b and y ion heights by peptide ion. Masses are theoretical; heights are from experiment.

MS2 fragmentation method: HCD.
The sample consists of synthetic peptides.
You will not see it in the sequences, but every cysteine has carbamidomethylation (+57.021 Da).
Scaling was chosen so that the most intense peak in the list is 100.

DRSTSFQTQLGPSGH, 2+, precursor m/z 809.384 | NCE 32
156.077 100 y1
213.098 46 y2
272.135 4 b2
300.130 10 y3
359.167 3 b3
397.183 47 y4
454.204 76 y5
460.215 3 b4
462.215 3 b8(2+)
547.247 4 b5
567.289 24 y6
694.315 10 b6
695.347 6 y7
751.871 14 y14(2+)
796.395 7 y8
822.374 16 b7
923.422 7 b8
1051.480 21 b9
1071.522 3 y10
1164.564 23 b10
1221.586 26 b11
1405.671 3 b13
1462.692 7 b14

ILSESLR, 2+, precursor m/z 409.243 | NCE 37
175.119 35 y1
227.175 6 b2
288.203 4 y2
375.235 27 y3
504.278 9 y4
591.310 100 y5
704.394 33 y6

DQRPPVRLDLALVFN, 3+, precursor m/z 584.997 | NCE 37
133.061 65 y1
244.093 2 b2
280.129 29 y2
400.194 12 b3
425.238 2 b7(2+)
481.780 11 b8(2+)
539.294 30 b9(2+)
595.836 10 b10(2+)
631.354 56 b11(2+)
687.896 100 b12(2+)
693.368 2 b6
737.430 39 b13(2+)
810.965 6 b14(2+)